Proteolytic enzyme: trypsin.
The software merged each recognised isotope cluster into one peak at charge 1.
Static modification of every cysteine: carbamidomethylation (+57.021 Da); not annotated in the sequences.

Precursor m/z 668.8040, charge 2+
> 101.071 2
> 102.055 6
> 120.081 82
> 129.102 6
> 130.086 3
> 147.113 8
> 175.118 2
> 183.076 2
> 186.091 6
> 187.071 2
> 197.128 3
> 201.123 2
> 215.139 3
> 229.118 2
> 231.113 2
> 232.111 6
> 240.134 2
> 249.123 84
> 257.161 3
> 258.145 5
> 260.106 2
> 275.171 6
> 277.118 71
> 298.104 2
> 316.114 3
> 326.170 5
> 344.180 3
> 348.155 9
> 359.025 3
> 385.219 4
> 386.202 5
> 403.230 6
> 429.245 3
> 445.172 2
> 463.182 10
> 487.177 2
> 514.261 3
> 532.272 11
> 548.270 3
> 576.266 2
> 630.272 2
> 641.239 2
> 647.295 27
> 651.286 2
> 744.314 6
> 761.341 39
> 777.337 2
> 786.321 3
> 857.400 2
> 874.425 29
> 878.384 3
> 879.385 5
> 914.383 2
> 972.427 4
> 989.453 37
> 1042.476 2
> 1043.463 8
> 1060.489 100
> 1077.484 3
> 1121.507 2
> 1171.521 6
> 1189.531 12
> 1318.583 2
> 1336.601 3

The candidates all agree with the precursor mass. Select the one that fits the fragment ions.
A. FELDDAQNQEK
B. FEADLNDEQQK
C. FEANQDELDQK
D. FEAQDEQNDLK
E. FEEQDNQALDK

Select B (FEADLNDEQQK). Count of matched b and y ions: 4 for A, 14 for B, 7 for C, 6 for D and 4 for E.

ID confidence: 99%
Fragment ions:
| m/z | ion |
|---|---|
| 101.071 | Q immonium |
| 102.055 | E immonium |
| 120.081 | F immonium |
| 129.102 | y1-H2O+ |
| 130.086 | y1-NH3+ |
| 147.113 | y1+ |
| 187.071 | internal AD |
| 201.123 | internal DL-CO |
| 229.118 | internal DL |
| 249.123 | a2+ |
| 257.161 | y2-H2O+ |
| 258.145 | y2-NH3+ |
| 275.171 | y2+ |
| 277.118 | b2+ |
| 298.104 | internal EAD-H2O |
| 316.114 | internal EAD |
| 348.155 | b3+ |
| 385.219 | y3-H2O+ |
| 386.202 | y3-NH3+ |
| 403.230 | y3+ |
| 445.172 | b4-H2O+ |
| 463.182 | b4+ |
| 487.177 | internal NDEQ |
| 514.261 | y4-H2O+ |
| 532.272 | y4+ |
| 548.270 | a5+ |
| 576.266 | b5+ |
| 630.272 | y5-NH3+ |
| 647.295 | y5+ |
| 744.314 | y6-NH3+ |
| 761.341 | y6+ |
| 857.400 | y7-NH3+ |
| 874.425 | y7+ |
| 972.427 | y8-NH3+ |
| 989.453 | y8+ |
| 1042.476 | y9-H2O+ |
| 1043.463 | y9-NH3+ |
| 1060.489 | y9+ |
| 1171.521 | y10-H2O+ |
| 1189.531 | y10+ |
| 1336.601 | parent+ |